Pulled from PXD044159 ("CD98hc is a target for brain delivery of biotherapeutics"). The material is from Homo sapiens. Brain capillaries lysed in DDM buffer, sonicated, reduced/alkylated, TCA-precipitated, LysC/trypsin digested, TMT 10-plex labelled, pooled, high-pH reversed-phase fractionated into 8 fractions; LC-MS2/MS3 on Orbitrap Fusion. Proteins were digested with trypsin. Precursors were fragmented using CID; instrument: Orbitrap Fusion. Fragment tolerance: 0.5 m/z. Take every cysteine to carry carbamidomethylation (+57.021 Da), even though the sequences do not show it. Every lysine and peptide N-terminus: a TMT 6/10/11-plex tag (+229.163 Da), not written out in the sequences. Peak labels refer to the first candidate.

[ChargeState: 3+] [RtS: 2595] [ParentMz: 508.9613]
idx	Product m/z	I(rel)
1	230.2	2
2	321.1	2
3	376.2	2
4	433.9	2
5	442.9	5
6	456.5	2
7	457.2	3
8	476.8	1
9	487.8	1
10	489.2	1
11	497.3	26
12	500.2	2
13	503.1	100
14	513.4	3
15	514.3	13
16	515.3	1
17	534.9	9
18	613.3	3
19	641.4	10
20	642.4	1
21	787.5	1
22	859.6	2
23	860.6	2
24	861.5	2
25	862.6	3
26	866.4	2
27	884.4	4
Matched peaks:
457.2 → y5
456.5 → y9^2+
613.3 → b3
534.9 → b7^2+
514.3 → a2
503.1 → parent-H2O^3+
Call: RRARPDSAPGGR
Estimated confidence: 0.80
Not ruled out: RRARDPSAPGGR, 0.05
The order of two neighbouring residues is in doubt.
Observed mass: 1523.862 Da